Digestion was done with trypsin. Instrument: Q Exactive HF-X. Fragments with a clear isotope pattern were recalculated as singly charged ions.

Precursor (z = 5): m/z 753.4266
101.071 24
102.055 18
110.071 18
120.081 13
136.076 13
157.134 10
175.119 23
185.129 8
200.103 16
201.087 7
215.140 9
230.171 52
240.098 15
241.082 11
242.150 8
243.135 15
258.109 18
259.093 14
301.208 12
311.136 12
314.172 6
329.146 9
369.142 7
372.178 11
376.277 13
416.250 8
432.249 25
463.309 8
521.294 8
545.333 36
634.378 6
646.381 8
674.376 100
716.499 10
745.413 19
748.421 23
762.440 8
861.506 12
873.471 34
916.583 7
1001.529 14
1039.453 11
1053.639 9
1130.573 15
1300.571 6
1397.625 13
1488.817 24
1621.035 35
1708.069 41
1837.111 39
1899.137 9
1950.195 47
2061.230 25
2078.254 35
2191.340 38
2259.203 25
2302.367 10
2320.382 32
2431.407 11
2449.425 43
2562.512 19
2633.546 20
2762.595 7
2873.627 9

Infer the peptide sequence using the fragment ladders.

The precursor, m/z 753.4266 with charge state 5+, has neutral mass 3762.097 Da.

y series | from C-terminus | start H2O + H+ (19.018):
y1 175.119: +156.101 = R
y? 716.499: +541.380 = an unassigned stretch
y? 916.583: +200.084 = tentatively A + E, order unknown
y? 1053.639: +137.056 = H
y? 1621.035: +567.396 = an unassigned stretch
y? 1708.069: +87.034 = S
y? 1837.111: +129.042 = E
y? 1950.195: +113.084 = L/I
y? 2078.254: +128.059 = Q
y? 2191.340: +113.086 = L/I
y? 2320.382: +129.042 = E
y? 2449.425: +129.043 = E
y? 2562.512: +113.087 = L/I
y? 2633.546: +71.034 = A
y? 2762.595: +129.049 = E
From the last y ion to the intact peptide (MH+): 1000.51 = an unassigned stretch

b series | from N-terminus | start H+ (1.007):
b1 301.208: +300.201 = A with the terminal +229.16
b2 432.249: +131.041 = M
b3 545.333: +113.084 = L/I
b4 674.376: +129.043 = E
b5 745.413: +71.037 = A
b6 873.471: +128.058 = Q
b7 1001.529: +128.058 = Q
b8 1130.573: +129.044 = E

So far the sequence reads (tmt)-AMLEAQQEALEELQLES{567.396}H{200.084}{541.380}R, with masses in place of the unread parts. Any L could be I.

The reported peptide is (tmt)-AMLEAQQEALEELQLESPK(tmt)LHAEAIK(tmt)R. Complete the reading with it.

567.396: PK(tmt)L, 567.395 by calculation
200.084: AE, 200.080 by calculation
541.380: AIK(tmt), 541.379 by calculation
Its calculated mass is 3762.096 Da, and the precursor gives 3762.097.

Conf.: 0.99
Peak assignments: 101.071 [imm(Q)] | 102.055 [imm(E)] | 110.071 [imm(H)] | 157.134 [int(AL-CO)] | 175.119 [y1] | 185.129 [int(AL)] | 200.103 [int(AQ)] | 201.087 [int(EA)] | 215.140 [int(LE-CO)] | 230.171 [intact tag] | 240.098 [int(QE-H2O)] | 241.082 [int(EE-H2O)] | 242.150 [int(LQ)] | 243.135 [int(LE)] | 258.109 [int(QE)] | 259.093 [int(EE)] | 301.208 [b1] | 311.136 [int(EAQ-H2O)] | 314.172 [int(LEA)] | 329.146 [int(EAQ)] | 372.178 [int(LEE)] | 432.249 [b2] | 545.333 [b3] | 646.381 [a4] | 674.376 [b4] | 716.499 [y4] | 745.413 [b5] | 873.471 [b6] | 916.583 [y6] | 1001.529 [b7] | 1053.639 [y7] | 1130.573 [b8] | 1621.035 [y10] | 1708.069 [y11] | 1837.111 [y12] | 1950.195 [y13] | 2061.230 [y14-NH3] | 2078.254 [y14] | 2191.340 [y15] | 2302.367 [y16-H2O] | 2320.382 [y16] | 2431.407 [y17-H2O] | 2449.425 [y17] | 2562.512 [y18] | 2633.546 [y19] | 2762.595 [y20] | 2873.627 [y21-NH3]